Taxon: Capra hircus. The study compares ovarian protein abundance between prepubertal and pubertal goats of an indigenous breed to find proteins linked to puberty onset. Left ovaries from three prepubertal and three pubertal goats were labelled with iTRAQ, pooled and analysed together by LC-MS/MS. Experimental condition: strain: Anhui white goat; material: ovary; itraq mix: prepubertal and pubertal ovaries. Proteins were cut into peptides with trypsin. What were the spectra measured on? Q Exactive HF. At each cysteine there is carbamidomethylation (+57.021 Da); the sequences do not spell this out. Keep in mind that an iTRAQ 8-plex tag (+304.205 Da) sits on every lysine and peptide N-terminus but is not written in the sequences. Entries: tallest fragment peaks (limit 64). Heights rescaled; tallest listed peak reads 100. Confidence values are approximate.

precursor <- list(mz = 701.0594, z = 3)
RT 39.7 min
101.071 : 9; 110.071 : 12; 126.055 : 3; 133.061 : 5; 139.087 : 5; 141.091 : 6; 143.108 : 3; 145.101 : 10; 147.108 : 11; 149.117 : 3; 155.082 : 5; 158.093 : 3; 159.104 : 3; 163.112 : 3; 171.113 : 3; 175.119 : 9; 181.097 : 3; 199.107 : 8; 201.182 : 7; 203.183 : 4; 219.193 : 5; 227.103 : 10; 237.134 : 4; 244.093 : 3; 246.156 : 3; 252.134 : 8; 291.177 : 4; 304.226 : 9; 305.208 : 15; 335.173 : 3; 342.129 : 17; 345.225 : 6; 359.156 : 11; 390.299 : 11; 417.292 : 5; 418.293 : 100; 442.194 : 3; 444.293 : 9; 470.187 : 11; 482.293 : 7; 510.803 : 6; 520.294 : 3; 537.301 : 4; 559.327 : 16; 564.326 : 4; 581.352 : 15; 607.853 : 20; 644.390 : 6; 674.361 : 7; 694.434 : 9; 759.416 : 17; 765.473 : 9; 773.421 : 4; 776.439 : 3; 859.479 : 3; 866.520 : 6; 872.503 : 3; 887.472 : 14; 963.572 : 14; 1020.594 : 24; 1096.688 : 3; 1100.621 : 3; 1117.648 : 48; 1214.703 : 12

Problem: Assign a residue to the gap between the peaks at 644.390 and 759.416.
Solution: The gap comes to 115.026. The residue that fits is aspartate (D), residue mass 115.027.

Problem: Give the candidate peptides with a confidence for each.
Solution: LPEDQPPGPTALHVVAR
Confidence in the match: near certain

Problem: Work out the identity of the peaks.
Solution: y1 = 175.12 | y2 = 246.16 | y3 = 345.23 | y4 = 444.29 | y5 = 581.35 | y5++ = 291.18 | y6 = 694.43 | y7 = 765.47 | y8 = 866.52 | y9 = 963.57 | y9++ = 482.29 | y10 = 1020.59 | y10++ = 510.80 | y11 = 1117.65 | y11++ = 559.33 | y12 = 1214.70 | y12++ = 607.85 | b1 = 418.29 | b3 = 644.39 | b4 = 759.42 | b5 = 887.47 | y1-NH3 = 158.09 | y5-NH3 = 564.33 | y11-NH3 = 1100.62 | a1 = 390.30 | a5 = 859.48 | internal PG = 155.08 | internal VA = 171.11 | internal PT-H2O = 181.10 | internal PT = 199.11 | internal PE = 227.10 | internal HV = 237.13 | internal DQ = 244.09 | internal PPG = 252.13 | internal PED = 342.13 | internal PEDQ = 470.19 | internal PGPTAL = 537.30 | immonium Q = 101.07 | immonium H = 110.07

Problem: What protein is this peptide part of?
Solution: Protocadherin-16 (A0A8C2RM47), residues 1533 to 1549; it is shared, with other genes numbering 1.

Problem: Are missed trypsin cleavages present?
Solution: There are none.

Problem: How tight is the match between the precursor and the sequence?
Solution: The theoretical value, m/z 701.0618, yields a relative error of -3.4 ppm.

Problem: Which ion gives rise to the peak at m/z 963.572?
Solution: At m/z 963.572: y9, corresponding to the last 9 residues (PTALHVVAR), charge 1+.